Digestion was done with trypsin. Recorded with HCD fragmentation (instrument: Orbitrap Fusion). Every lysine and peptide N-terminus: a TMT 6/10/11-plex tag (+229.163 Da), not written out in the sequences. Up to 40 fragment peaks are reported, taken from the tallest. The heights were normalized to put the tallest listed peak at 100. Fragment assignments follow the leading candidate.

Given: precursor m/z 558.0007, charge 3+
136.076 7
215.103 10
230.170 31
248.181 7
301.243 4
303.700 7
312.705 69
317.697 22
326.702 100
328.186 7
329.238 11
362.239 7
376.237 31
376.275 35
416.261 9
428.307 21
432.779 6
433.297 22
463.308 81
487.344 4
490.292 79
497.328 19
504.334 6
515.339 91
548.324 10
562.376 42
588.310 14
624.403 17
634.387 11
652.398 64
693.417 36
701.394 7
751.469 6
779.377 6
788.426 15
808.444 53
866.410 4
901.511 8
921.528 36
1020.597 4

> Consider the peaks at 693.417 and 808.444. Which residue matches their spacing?
The interval measures 115.027 and matches aspartate (D), residue mass 115.027.

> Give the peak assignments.
y1 +K	376.28
y2 +S	463.31
y3 +V	562.38
y4 +M	693.42
y5 +D	808.44
y6 +L	921.53
y7 +V	1020.60
b1 +V	329.24
b2 +V	428.31
b3 +S	515.34
b4 +H	652.40
b4++	326.70
b5 +V	751.47
b5++	376.24
b6++ +L	432.78
b7++ +D	490.29
b3-H2O	497.33
b4-H2O	634.39
b4-H2O++	317.70
a1	301.24
a3	487.34
a4	624.40
int. VLD	328.19
tag ion	230.17

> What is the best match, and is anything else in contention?
VVSHVLDMVSK - confident

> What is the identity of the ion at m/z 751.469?
The signal at m/z 751.469 corresponds to b5, namely the first 5 residues (VVSHV), charge 1+.

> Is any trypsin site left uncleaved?
No.

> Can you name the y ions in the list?
y1, y2, y3, y4, y5, y6 and y7.